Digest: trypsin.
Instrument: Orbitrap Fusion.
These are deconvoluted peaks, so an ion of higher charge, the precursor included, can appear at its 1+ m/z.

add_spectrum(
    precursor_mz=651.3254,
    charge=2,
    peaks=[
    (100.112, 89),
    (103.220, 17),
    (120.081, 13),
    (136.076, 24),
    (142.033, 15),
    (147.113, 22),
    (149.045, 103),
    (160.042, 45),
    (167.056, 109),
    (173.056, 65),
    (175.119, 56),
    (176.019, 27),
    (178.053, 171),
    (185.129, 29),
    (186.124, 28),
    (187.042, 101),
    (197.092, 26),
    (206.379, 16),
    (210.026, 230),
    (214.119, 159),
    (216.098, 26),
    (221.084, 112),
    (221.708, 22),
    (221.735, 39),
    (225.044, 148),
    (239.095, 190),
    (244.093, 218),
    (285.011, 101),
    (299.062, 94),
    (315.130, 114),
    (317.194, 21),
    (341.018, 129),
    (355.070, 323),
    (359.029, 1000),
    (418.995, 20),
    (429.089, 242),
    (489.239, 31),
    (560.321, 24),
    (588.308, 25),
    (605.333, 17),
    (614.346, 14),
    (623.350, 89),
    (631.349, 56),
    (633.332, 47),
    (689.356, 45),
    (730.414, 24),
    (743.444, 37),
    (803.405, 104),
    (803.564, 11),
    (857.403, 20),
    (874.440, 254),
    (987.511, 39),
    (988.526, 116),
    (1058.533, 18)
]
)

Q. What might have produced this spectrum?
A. DGAALANTVGDAAR - secure, 99%

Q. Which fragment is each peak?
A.
| m/z | ion |
|---|---|
| 173.056 | b2 |
| 175.119 | y1 |
| 216.098 | a3 |
| 244.093 | b3 |
| 315.130 | b4 |
| 317.194 | y3 |
| 489.239 | y5 |
| 588.308 | y6 |
| 689.356 | y7 |
| 803.405 | y8 |
| 857.403 | y9-NH3 |
| 874.440 | y9 |
| 987.511 | y10 |

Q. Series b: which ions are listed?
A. b2, b3 and b4.